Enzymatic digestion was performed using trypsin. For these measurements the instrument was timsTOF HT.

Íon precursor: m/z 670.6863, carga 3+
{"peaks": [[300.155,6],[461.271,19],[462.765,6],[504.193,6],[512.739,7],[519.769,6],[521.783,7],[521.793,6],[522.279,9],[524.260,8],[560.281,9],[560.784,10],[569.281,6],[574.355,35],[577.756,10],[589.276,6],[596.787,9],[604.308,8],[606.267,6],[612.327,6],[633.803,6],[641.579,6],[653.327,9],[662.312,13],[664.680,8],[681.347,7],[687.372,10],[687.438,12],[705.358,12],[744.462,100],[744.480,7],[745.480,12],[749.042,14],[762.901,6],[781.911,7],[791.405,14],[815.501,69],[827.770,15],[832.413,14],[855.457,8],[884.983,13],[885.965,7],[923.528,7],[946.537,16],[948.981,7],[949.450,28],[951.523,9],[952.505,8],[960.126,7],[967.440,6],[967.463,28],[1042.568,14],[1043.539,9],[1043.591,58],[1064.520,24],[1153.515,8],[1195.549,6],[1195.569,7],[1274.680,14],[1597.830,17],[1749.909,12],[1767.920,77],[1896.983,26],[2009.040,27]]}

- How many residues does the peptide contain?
  19 amino acid residues.

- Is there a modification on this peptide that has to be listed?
  Modifications to report: none.

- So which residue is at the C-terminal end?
  That is lysine (K).

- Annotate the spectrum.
  y4+ = 461.271, y5+ +I = 574.355, y6+ +I = 687.438, y7+ +G = 744.462, y8+ +A = 815.501, y9+ +M = 946.537, y10+ +P = 1043.591, y13+ +SGS = 1274.680, y15+ +WH = 1597.830, y17+ +GI = 1767.920, y18+ +E = 1896.983, y18++ = 948.981, b3+ +LEG = 300.155, b9+ = 967.463, b10+ +P = 1064.520, b11+ +M = 1195.549, b12++ +A = 633.803, b13++ +G = 662.312, b16++ +IIN = 832.413, y17-H2O+ = 1749.909, b9-H2O+ = 949.450, b11-H2O++ = 589.276, parent-H2O+++ = 664.680, int(IWHS) = 524.260

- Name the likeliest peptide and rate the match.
  LEGIWHSGSPMAGIINLSK (secure, 99%)

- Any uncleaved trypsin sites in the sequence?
  None.